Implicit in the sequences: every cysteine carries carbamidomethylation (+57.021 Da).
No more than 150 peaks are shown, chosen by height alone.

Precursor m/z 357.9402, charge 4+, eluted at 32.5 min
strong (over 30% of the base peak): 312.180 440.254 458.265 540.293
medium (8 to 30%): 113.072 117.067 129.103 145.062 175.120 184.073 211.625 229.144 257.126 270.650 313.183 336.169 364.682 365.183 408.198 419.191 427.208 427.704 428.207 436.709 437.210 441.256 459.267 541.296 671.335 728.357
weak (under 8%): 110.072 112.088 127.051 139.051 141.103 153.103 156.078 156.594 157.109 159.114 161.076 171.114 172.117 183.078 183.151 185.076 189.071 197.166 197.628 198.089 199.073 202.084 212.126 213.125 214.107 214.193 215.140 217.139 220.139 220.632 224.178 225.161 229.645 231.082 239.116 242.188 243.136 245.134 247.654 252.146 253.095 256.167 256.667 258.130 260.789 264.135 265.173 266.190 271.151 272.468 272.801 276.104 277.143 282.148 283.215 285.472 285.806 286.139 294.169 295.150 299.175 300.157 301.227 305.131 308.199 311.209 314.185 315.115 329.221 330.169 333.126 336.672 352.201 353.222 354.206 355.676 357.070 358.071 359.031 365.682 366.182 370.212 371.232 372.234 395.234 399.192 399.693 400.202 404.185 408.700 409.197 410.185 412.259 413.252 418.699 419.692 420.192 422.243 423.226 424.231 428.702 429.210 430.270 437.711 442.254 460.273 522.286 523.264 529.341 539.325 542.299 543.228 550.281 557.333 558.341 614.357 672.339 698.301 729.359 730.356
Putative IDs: {"KLESVGSGMLDHR": "very high, 99%"}
Monoisotopic mass: 1427.7191 Da
Bond coverage: 11 of 12
Observed mass: 1427.732 Da
Annotated peaks:
* 175.120 = y1
* 312.180 = y2
* 156.594 = y2++
* 427.208 = y3
* 214.107 = y3++
* 540.293 = y4
* 270.650 = y4++
* 671.335 = y5
* 336.169 = y5++
* 728.357 = y6
* 364.682 = y6++
* 408.198 = y7++
* 272.468 = y7+++
* 436.709 = y8++
* 242.188 = b2
* 371.232 = b3
* 458.265 = b4
* 557.333 = b5
* 614.357 = b6
* 157.109 = y1-H2O
* 294.169 = y2-H2O
* 295.150 = y2-NH3
* 409.197 = y3-H2O
* 410.185 = y3-NH3
* 522.286 = y4-H2O
* 523.264 = y4-NH3
* 355.676 = y6-H2O++
* 399.192 = y7-H2O++
* 427.704 = y8-H2O++
* 224.178 = b2-H2O
* 225.161 = b2-NH3
* 353.222 = b3-H2O
* 354.206 = b3-NH3
* 440.254 = b4-H2O
* 220.632 = b4-H2O++
* 539.325 = b5-H2O
* 550.281 = b11-H2O++
* 214.193 = a2
* 430.270 = a4
* 529.341 = a5
* 117.067 = internal GS-CO
* 127.051 = internal GS-H2O
* 145.062 = internal GS
* 161.076 = internal GM-CO
* 184.073 = internal GSG-H2O
* 189.071 = internal GM
* 202.084 = internal GSG
* 215.140 = internal LE-CO
* 217.139 = internal ML-CO
* 243.136 = internal LE
* 245.134 = internal ML
* 253.095 = internal DH
* 276.104 = internal SGM
* 330.169 = internal LES
* 333.126 = internal GSGM
* 366.182 = internal LDH
* 110.072 = H immonium
* 112.088 = R-NH3 immonium
* 185.076 = internal GSG-H2O iso1
* 271.151 = y4++ iso1
* 272.801 = y7+++ iso1
* 313.183 = y2 iso1
* 314.185 = y2 iso2
* 336.672 = y5++ iso1
* 365.183 = y6++ iso1
* 365.682 = y6++ iso2
* 372.234 = b3 iso1
* 399.693 = y7-H2O++ iso1
* 408.700 = y7++ iso1
* 428.207 = y8-H2O++ iso1
* 437.210 = y8++ iso1
* 437.711 = y8++ iso2
* 441.256 = b4-H2O iso1
* 459.267 = b4 iso1
* 460.273 = b4 iso2
* 541.296 = y4 iso1
* 542.299 = y4 iso2
* 558.341 = b5 iso1
* 672.339 = y5 iso1
* 729.359 = y6 iso1
* 730.356 = y6 iso2

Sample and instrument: Organism: Homo sapiens. The sample was digested using trypsin. Fragmentation mode: HCD.